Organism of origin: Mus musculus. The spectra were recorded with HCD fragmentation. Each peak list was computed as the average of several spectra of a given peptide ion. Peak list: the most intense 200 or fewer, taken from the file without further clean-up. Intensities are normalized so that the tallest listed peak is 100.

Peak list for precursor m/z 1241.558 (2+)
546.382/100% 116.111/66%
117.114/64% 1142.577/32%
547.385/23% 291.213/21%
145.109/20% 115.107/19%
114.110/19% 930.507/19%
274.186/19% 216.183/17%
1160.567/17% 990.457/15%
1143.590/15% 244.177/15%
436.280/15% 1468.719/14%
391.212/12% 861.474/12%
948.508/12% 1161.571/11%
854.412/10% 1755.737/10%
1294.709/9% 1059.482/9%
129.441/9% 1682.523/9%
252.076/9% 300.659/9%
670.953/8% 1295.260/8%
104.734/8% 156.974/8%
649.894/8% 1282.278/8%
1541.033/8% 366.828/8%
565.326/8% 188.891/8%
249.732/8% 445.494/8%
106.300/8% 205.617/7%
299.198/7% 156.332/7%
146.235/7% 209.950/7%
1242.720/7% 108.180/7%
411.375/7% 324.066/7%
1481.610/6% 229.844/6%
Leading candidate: [iTRAQ4plex]-VM[Oxidation]HTQC[Carbamidomethyl]HST[Phospho]PDSAEDVRK[iTRAQ4plex]
Certainty: 0.50
Competing matches: [iTRAQ4plex]-VM[Oxidation]HTQC[Carbamidomethyl]HSTPDS[Phospho]AEDVRK[iTRAQ4plex], 0.20; [iTRAQ4plex]-VM[Oxidation]HTQC[Carbamidomethyl]HS[Phospho]TPDSAEDVRK[iTRAQ4plex], 0.10; [iTRAQ4plex]-VM[Oxidation]HT[Phospho]QC[Carbamidomethyl]HSTPDSAEDVRK[iTRAQ4plex], 0.05
Protein's organism: Mus musculus
Identified fragments for the first candidate:
* 546.382 = y(3)
* 116.111 = reporter
* 117.114 = reporter
* 1142.577 = y(9)-H2O
* 547.385 = y(3) iso1
* 291.213 = y(1)
* 145.109 = cleaved tag
* 115.107 = reporter
* 114.110 = reporter
* 930.507 = y(7)-H2O
* 274.186 = y(1)-NH3
* 216.183 = a(1)
* 990.457 = b(7)-CH4SO
* 1143.590 = y(9)-H2O iso1
* 244.177 = b(1)
* 391.212 = b(2)
* 861.474 = y(6)
* 948.508 = y(7)
* 565.326 = b(4)-CH4SO